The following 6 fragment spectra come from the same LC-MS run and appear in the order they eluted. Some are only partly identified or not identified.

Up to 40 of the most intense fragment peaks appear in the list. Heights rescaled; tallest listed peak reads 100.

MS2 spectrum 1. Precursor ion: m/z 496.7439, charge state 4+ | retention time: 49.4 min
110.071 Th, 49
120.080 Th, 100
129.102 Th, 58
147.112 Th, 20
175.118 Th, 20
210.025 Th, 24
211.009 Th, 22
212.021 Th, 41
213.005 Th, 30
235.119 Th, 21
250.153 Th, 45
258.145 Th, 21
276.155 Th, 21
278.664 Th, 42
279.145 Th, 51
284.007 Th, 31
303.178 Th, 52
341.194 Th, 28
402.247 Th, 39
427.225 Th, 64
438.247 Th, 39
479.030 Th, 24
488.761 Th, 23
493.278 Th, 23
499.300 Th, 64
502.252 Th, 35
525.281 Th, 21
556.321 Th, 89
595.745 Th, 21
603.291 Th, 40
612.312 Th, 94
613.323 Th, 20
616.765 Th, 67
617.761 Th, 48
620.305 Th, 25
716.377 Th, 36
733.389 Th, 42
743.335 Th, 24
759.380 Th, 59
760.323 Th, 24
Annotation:
- y1 +R, 175.118
- y3 +GA, 303.178
- y4 +V, 402.247
- y5 +P, 499.300
- y5++, 250.153
- y6 +G, 556.321
- y6++, 278.664
- b14++, 616.765
- b17++ +PVG, 743.335
Possible peptides:
  SGDRGETGPAGPAGPVGPVGAR with a sodium ion in place of a proton (+21.982 Da) (unlocalised): uncertain, 40%
Measured neutral mass: 1982.946 Da

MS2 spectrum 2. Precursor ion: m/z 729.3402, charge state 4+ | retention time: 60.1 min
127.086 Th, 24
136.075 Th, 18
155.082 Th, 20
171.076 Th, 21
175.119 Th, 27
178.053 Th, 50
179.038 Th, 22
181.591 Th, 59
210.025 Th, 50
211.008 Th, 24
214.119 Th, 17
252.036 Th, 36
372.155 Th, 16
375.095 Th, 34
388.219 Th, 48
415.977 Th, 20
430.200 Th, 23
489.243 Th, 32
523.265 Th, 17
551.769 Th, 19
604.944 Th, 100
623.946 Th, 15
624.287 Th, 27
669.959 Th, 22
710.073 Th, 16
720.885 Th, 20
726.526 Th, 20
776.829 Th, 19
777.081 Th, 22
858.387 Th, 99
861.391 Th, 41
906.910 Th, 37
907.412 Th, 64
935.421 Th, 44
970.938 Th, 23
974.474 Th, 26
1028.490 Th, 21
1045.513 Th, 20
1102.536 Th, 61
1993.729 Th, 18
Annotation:
- y1 +R, 175.119
- y5, 489.243
- y9++, 430.200
- y18++, 858.387
- y19++ +P, 906.910
- y19+++, 604.944
- y20++ +G, 935.421
- y20+++, 623.946
- y21++ +A, 970.938
- b2 +GP, 155.082
- b10, 861.391
- b11 +L, 974.474
- b12 +A, 1045.513
- b13 +G, 1102.536
- b23++, 1028.490
- a2, 127.086
- internal P[Oxidation]G, 171.076
- y19++ iso1, 907.412
Possible peptides:
  GPPGPMGPP[Oxidation]GLAGPP[Oxidation]GESGREGAP[Oxidation]GAEGSP[Oxidation]GR: outside chance, 15%
  GPP[Oxidation]GPMGPPGLAGPP[Oxidation]GESGREGAP[Oxidation]GAEGSP[Oxidation]GR: outside chance, 15%
The doubt is over which residue is modified.
Measured neutral mass: 2913.332 Da

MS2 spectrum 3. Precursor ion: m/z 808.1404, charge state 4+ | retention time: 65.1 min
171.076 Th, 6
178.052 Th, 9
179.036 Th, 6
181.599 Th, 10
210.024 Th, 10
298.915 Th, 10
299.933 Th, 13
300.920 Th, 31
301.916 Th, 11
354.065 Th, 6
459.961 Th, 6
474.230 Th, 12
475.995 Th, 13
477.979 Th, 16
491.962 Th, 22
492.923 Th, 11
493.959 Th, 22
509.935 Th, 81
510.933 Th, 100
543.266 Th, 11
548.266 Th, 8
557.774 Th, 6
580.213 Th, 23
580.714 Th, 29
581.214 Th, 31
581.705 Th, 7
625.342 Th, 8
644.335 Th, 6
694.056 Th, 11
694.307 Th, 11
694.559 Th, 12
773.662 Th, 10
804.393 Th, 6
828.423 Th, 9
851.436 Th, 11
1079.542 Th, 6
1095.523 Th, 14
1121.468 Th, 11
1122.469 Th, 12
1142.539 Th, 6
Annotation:
- y4, 474.230
- y6 +GL, 644.335
- y8 +PS, 828.423
- y11++ +P[Oxidation]SG, 543.266
- y12 +G, 1142.539
Possible peptides:
  GPSGPP[Oxidation]GPDGNKGEP[Oxidation]GVVGAVGTAGP[Oxidation]SGPSGLP[Oxidation]GER: outside chance, 15%
  GP[Oxidation]SGPPGPDGNKGEP[Oxidation]GVVGAVGTAGP[Oxidation]SGPSGLP[Oxidation]GER: outside chance, 5%
  GP[Oxidation]SGPP[Oxidation]GPDGNKGEPGVVGAVGTAGP[Oxidation]SGPSGLP[Oxidation]GER: outside chance, 5%
The doubt is over which residue is modified.
Measured neutral mass: 3228.532 Da

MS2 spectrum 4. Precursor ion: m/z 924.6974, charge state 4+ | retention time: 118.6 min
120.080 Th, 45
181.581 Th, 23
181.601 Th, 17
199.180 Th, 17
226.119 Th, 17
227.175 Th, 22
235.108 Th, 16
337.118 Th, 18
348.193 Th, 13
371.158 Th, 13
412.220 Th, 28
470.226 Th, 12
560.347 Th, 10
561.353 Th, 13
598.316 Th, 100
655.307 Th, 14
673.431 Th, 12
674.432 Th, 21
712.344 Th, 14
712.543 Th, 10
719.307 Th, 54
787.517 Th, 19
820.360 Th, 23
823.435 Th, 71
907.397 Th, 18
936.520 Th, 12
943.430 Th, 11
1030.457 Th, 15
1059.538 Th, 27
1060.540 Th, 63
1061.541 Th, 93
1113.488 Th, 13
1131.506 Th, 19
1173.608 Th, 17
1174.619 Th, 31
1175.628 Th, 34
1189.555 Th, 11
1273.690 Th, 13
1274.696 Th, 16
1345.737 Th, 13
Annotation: no assignments
Possible peptides: unassigned
Measured neutral mass: 3694.760 Da

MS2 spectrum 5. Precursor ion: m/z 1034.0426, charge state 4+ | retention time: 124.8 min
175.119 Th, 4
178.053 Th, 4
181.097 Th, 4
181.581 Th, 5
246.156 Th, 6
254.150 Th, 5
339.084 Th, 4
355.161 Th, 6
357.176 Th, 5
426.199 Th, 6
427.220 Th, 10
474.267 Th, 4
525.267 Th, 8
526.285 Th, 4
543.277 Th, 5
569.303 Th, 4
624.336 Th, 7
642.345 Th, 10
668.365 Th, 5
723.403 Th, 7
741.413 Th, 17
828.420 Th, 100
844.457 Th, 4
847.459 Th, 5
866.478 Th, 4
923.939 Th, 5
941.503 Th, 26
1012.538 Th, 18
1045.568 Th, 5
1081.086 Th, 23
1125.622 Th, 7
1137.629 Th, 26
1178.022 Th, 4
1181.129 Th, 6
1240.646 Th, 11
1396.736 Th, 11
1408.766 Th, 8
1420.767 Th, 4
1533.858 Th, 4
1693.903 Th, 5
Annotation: no assignments
Possible peptides: none found
Measured neutral mass: 4132.141 Da

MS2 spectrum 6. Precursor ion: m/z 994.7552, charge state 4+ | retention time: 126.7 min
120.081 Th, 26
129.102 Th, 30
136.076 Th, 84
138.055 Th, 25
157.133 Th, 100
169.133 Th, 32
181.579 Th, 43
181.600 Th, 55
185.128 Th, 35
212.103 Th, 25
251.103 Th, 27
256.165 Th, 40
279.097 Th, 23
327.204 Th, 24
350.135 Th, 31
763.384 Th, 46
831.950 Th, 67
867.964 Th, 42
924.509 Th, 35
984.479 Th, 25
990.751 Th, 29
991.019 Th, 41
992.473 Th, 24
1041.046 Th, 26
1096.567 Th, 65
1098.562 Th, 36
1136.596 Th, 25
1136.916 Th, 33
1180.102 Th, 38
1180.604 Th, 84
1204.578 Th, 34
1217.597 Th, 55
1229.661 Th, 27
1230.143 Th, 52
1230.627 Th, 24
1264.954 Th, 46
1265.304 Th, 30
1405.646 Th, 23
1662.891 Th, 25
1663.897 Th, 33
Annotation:
- y10, 1096.567
- y15, 1662.891
- y15++, 831.950
- y19++, 1041.046
- y20++ +D, 1098.562
- y21++ +Y, 1180.102
- y22++ +V, 1229.661
- b2 +AI, 185.128
- b3 +A, 256.165
- b4 +A, 327.204
- b15, 1405.646
- y1-H2O, 129.102
- a2, 157.133
- internal YDA, 350.135
- F immonium, 120.081
- Y immonium, 136.076
- y21++ iso1, 1180.604
- y15 iso1, 1663.897
Possible peptides:
  AIAANEADAVTLDAGLVYDAYLAPNNLKPVVAEFYGSK with a sodium ion in place of a proton (+21.982 Da); the site is not settled: uncertain, 40%
Measured neutral mass: 3974.992 Da

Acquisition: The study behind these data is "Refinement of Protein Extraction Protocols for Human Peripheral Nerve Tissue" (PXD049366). The sample was prepared from Homo sapiens. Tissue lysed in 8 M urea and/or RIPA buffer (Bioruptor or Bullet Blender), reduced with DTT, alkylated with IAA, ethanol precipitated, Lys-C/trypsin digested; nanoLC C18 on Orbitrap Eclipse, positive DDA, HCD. Sample conditions: material: sural nerve tissue, fresh frozen; extract: RIPA buffer then 8 M urea, Bullet Blender; dose: 600 µg tissue. The digest was prepared with trypsin. Acquired on Orbitrap Eclipse with HCD.